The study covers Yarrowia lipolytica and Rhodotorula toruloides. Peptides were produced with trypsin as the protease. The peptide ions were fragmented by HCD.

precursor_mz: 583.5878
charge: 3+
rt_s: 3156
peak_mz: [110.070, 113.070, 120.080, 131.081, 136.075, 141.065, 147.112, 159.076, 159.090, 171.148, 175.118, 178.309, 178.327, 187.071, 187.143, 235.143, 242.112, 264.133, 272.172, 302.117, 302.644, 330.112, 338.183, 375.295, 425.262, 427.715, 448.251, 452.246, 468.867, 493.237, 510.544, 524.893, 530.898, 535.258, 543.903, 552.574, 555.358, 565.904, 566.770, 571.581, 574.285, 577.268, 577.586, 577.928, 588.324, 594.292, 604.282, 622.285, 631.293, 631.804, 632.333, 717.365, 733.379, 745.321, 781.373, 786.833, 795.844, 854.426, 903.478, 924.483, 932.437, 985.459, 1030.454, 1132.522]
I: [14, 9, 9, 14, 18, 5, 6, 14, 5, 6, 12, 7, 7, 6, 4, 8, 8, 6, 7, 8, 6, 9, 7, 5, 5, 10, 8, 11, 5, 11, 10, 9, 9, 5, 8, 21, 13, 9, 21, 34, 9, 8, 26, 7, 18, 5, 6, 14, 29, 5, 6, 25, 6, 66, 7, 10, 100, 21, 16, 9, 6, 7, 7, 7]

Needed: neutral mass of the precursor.
Multiplying (m/z − 1.00728) by 3 gives a neutral mass of 1747.742 Da.

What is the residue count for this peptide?
The peptide is 13 residues long.

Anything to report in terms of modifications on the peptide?
Yes. The peptide carries the following: N-ethylmaleimide on C4.

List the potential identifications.
GTTC[+125.0477]EFMHEYHLR [99%]

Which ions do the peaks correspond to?
110.070	imm. H
120.080	imm. F
131.081	a2
136.075	imm. Y
141.065	b2-H2O
159.076	b2
175.118	y1
242.112	b3-H2O
302.117	int(TC[+125.0477]-CO)
330.112	int(TC[+125.0477])
425.262	y3
427.715	y6^2
493.237	y7^2
530.898	y11^3
566.770	y8^2
577.586	parent-H2O^3
588.324	y4
622.285	y9-H2O^2
631.293	y9^2
717.365	y5
745.321	y10^2
786.833	y11-H2O^2
795.844	y11^2
854.426	y6
985.459	y7
1132.522	y8